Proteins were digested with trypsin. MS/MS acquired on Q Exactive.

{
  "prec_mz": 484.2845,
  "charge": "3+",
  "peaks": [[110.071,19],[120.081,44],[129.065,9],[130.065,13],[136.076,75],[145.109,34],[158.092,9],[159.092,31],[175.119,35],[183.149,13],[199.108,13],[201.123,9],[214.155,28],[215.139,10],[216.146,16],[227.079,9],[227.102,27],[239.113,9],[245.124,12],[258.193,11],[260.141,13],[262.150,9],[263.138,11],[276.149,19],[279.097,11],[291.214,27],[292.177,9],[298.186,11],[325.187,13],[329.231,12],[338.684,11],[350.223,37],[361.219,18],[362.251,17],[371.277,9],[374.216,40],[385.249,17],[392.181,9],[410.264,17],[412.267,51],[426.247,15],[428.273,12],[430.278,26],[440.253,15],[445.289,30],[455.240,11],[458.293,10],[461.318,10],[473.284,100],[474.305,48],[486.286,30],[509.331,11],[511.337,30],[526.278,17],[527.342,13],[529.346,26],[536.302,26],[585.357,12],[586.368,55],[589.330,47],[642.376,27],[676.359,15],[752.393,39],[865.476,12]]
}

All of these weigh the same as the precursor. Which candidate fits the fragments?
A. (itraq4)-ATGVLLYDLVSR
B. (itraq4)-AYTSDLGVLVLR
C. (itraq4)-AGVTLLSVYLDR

(itraq4)-ATGVLLYDLVSR, candidate A.

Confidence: 99%
Ions assigned:
y1	175.12
y2	262.15
y3	361.22
y4	474.31
y5	589.33
y6	752.39
y7	865.48
b1	216.15
b3	374.22
b4	473.28
b5	586.37
y1-NH3	158.09
y2-NH3	245.12
a4	445.29
internal LYD	392.18
immonium Y	136.08
whole tag	145.11